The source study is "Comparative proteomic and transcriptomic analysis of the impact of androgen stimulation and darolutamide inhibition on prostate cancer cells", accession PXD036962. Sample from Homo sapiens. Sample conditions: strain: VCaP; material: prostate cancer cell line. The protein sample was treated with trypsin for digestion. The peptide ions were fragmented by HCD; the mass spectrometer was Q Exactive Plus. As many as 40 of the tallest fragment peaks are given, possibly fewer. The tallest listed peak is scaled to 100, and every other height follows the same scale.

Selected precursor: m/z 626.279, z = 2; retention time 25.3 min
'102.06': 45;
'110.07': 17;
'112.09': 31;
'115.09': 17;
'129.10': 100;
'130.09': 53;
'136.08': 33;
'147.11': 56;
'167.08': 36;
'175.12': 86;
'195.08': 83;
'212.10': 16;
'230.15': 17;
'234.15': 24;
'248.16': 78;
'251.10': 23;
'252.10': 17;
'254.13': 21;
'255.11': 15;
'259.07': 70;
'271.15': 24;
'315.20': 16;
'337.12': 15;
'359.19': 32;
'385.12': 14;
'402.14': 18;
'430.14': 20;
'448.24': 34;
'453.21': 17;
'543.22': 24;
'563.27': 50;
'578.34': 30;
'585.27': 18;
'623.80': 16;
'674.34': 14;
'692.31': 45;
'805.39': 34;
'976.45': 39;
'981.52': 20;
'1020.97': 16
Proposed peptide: QM(+15.99)GNLEDAETK
Posterior probability: 99%
Chemical formula: C49H82N14O22S
Theoretical neutral mass: 1250.5449 Da
Share of listed intensity explained: 51%
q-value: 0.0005
Organism: Homo sapiens
Stretches of unproven order: Q1-N4, A8-E9
Assignments: 147.11 [y1] | 248.16 [y2] | 448.24 [y4] | 563.27 [y5] | 692.31 [y6] | 805.39 [y7] | 129.10 [y1-H2O] | 130.09 [y1-NH3] | 230.15 [y2-H2O] | 359.19 [y3-H2O] | 212.10 [b2-CH4SO] | 259.07 [b2-NH3] | 430.14 [b4-NH3] | 543.22 [b5-NH3] | 102.06 [immonium E]